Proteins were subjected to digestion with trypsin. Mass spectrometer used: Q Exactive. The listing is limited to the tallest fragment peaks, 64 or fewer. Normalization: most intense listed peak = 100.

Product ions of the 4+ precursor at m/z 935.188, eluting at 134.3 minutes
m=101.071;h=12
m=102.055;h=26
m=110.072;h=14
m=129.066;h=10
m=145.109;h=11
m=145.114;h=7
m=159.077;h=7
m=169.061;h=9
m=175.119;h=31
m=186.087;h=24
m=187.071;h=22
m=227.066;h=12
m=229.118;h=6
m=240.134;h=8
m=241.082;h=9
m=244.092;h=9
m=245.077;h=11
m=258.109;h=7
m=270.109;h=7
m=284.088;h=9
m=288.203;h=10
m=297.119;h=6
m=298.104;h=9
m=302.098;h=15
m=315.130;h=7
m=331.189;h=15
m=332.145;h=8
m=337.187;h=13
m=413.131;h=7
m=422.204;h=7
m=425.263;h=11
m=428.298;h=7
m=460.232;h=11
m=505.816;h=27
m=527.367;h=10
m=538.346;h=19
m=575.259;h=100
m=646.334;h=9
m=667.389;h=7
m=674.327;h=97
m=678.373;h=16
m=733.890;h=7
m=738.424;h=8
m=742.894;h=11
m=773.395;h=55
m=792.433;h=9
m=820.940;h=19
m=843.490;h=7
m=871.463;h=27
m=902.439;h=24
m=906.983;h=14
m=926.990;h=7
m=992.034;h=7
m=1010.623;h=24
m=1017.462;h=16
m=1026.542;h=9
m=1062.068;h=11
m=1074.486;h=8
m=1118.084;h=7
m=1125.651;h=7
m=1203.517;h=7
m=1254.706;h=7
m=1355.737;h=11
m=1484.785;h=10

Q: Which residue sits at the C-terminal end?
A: Residue: arginine (R).

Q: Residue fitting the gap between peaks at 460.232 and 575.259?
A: The residue mass of aspartate (D) is 115.027, which matches the gap of 115.027.

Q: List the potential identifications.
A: (itraq4)-WEDVVEDGEGQEAS(ph)LGATGVETEDK(itraq4)AELHLR
Probability: 0.99

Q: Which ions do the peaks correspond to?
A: [(175.119, "y1"), (288.203, "y2"), (425.263, "y3"), (538.346, "y4"), (667.389, "y5"), (738.424, "y6"), (1010.623, "y7"), (505.816, "y7(2+)"), (1125.651, "y8"), (1355.737, "y10"), (678.373, "y10(2+)"), (1484.785, "y11"), (742.894, "y11(2+)"), (792.433, "y12(2+)"), (820.940, "y13(2+)"), (871.463, "y14(2+)"), (906.983, "y15(2+)"), (992.034, "y17(2+)"), (331.189, "b1"), (460.232, "b2"), (575.259, "b3"), (674.327, "b4"), (773.395, "b5"), (902.439, "b6"), (1017.462, "b7"), (1074.486, "b8"), (733.890, "y11-H2O(2+)"), (1026.542, "y18-H3PO4(2+)"), (1062.068, "y19-H3PO4(2+)"), (646.334, "a4"), (129.066, "internal GA"), (159.077, "internal TG"), (169.061, "internal GE-H2O"), (186.087, "internal GQ"), (187.071, "internal GE"), (227.066, "internal ED-H2O"), (229.118, "internal VE"), (244.092, "internal GEG"), (245.077, "internal ED"), (258.109, "internal QE"), (284.088, "internal EDG-H2O"), (297.119, "internal EGQ-H2O"), (302.098, "internal EDG"), (315.130, "internal EGQ"), (101.071, "imm. Q"), (102.055, "imm. E"), (110.072, "imm. H"), (145.109, "tag ion")]

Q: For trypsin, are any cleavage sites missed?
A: It contains 1, located after K25.

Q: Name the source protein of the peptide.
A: Nestin (Nes, Q6P5H2), residues 1233 to 1263.

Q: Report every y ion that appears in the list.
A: y1, y2, y3, y4, y5, y6, y7, y8, y10, y11, y12, y13, y14, y15 and y17.

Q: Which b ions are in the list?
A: b1, b2, b3, b4, b5, b6, b7 and b8.